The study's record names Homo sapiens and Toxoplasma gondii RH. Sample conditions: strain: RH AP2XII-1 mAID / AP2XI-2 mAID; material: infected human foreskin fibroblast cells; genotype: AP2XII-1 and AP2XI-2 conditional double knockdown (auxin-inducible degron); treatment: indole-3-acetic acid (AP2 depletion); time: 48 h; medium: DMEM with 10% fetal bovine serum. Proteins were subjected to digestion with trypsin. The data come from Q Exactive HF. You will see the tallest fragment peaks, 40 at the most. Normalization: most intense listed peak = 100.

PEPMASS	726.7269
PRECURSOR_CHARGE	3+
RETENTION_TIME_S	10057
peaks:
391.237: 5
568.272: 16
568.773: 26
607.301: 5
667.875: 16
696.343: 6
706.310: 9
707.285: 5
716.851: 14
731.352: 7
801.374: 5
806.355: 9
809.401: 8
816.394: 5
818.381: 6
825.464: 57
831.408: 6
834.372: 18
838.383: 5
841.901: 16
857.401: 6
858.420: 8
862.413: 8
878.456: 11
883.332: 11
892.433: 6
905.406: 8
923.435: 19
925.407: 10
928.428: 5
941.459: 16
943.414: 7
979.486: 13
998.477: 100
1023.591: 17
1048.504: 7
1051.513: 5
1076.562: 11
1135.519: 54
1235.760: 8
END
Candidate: NAVGQDTQEVIVVPHSLPFK (toss-up)
Assignments:
825.464 → y7
1023.591 → y9
925.407 → b9-H2O
1235.760 → y11
943.414 → b9
391.237 → y3